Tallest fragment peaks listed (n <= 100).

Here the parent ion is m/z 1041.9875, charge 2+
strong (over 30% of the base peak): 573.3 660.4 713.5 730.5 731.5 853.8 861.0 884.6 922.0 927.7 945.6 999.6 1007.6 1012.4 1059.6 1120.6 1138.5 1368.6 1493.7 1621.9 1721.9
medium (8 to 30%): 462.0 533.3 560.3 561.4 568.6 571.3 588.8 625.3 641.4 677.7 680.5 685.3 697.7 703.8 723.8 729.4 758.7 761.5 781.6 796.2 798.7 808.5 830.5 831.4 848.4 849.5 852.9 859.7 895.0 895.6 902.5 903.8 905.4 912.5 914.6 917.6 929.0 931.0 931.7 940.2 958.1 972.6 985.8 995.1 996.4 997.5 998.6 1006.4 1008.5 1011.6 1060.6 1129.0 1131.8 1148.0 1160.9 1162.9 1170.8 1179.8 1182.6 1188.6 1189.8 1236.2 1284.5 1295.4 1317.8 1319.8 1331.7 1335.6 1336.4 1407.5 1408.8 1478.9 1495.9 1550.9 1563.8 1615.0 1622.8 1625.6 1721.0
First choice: TNWGFAAFENPSK[+43.0058]GAVGTW (0.90)
Formula: C96H131N25O28
Explained intensity: 30%
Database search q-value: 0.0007
Peak annotations:
- y5, 533.3
- b6-NH3, 660.4
- y13^2, 703.8
- y7, 761.5
- y8-H2O, 830.5
- y8, 848.4
- b16^2, 861.0
- b8, 895.6
- y9, 945.6
- b9-H2O, 1006.4
- y10, 1059.6
- y10+i, 1060.6
- b10-H2O, 1120.6
- b10, 1138.5
- y11, 1188.6
- y12, 1335.6
- y12+i, 1336.4
- b13, 1493.7
- b14, 1550.9
- b15, 1621.9
- b15+i, 1622.8
- b16, 1721.0
- b16+i, 1721.9

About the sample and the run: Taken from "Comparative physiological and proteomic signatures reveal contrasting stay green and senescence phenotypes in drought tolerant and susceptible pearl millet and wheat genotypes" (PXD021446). The study covers Triticum aestivum and [Pennisetum] glaucum subsp. monodii. Comparative physiological and proteomic study of drought stress responses in drought-tolerant and susceptible genotypes of pearl millet (843-22B, ICTP8203) and wheat (White Fife, TRI 5630). Roots, leaves and seeds were collected from well-watered control and drought-stressed plants with four biological replicates per condition to define stay-green and senescence proteome signatures. Recorded for this sample: extract: total protein, SDS-PAGE pre-fractionated, in-gel tryptic digest. The sample was digested using trypsin. Instrument: LTQ Orbitrap Elite (fragmentation by CID). The fragment scans are low resolution (about ±0.5 m/z).